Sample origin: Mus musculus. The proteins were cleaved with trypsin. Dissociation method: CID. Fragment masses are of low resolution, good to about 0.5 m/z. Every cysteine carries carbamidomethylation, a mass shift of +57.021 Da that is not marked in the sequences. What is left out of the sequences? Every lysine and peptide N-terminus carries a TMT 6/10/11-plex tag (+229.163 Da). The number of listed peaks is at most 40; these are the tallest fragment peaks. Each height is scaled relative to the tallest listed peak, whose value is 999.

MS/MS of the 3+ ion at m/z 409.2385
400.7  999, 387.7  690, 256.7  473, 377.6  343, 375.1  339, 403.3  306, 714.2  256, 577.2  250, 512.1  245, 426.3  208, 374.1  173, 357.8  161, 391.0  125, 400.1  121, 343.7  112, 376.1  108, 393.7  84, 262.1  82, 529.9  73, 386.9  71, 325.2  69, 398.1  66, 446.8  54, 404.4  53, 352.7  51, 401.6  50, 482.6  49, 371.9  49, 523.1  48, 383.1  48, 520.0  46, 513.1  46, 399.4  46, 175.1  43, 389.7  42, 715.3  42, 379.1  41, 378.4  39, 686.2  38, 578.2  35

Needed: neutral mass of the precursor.
By the relation M = (m/z − 1.00728) × 3, M is 1224.694 Da.

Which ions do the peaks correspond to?
175.1 = y(1), 262.1 = y(2), 375.1 = y(3), 512.1 = y(4), 256.7 = y(4)++, 325.2 = y(5)++, 577.2 = b(3), 714.2 = b(4), 357.8 = b(4)++, 426.3 = b(5)++, 482.6 = b(6)++, 403.3 = parent-H2O+++, 376.1 = y(3) M+1, 513.1 = y(4) M+1, 578.2 = b(3) M+1, 715.3 = b(4) M+1

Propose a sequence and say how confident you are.
LYAHHLSR
Conf.: 99%

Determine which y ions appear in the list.
y1, y2, y3, y4 and y5.

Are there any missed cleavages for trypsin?
No missed sites.